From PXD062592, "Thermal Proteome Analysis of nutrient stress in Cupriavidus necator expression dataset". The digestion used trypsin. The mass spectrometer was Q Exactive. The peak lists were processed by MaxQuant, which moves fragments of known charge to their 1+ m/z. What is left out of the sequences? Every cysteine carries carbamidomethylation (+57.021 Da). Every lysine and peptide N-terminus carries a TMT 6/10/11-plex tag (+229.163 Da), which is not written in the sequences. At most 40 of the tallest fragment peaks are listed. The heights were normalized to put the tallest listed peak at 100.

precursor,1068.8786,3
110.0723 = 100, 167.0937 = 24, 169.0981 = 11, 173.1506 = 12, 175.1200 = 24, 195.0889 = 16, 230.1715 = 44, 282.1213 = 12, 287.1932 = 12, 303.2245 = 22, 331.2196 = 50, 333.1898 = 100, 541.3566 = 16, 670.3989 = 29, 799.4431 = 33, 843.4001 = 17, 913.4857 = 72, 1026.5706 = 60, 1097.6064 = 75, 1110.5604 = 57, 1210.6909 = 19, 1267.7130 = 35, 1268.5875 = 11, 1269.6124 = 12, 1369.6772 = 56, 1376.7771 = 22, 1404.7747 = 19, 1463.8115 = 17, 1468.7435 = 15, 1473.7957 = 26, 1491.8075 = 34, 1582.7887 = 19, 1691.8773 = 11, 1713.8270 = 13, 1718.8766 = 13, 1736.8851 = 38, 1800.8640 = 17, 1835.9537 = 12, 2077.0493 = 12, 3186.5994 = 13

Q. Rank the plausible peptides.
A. TPLEENLALGHSMNVTGTPAVFFTDGTR - 99%

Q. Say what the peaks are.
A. 333.1898 -> y3 | 110.0723 -> Imm-H | 1097.6064 -> b8 | 913.4857 -> b6 | 1026.5706 -> b7 | 1110.5604 -> y10 | 1369.6772 -> y13 | 331.2196 -> b1 | 230.1715 -> whole tag | 1736.8851 -> b14 | 1267.7130 -> b10 | 1491.8075 -> b12 | 799.4431 -> b5 | 670.3989 -> b4 | 1473.7957 -> b12-H2O | 175.1200 -> y1 | 167.0937 -> internal GH-CO | 303.2245 -> a1 | 1376.7771 -> a11 | 1582.7887 -> y15 | 1404.7747 -> b11 | 1210.6909 -> b9 | 1463.8115 -> a12 | 843.4001 -> y7 | 1800.8640 -> y17 | 195.0889 -> internal GH | 541.3566 -> b3 | 1468.7435 -> y14 | 1713.8270 -> y16 | 1718.8766 -> b14-H2O | 1835.9537 -> b15 | 2077.0493 -> b18-H2O | 282.1213 -> internal GHS | 169.0981 -> internal PA

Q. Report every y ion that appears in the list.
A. y1, y3, y7, y10, y13, y14, y15, y16 and y17.

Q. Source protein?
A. Thiol:disulfide interchange protein (H16_A3331, Q0K6H1), residues 206 to 233.

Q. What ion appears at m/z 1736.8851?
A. That's b14 at m/z 1736.8851, in other words the first 14 residues (TPLEENLALGHSMN), charge 1+.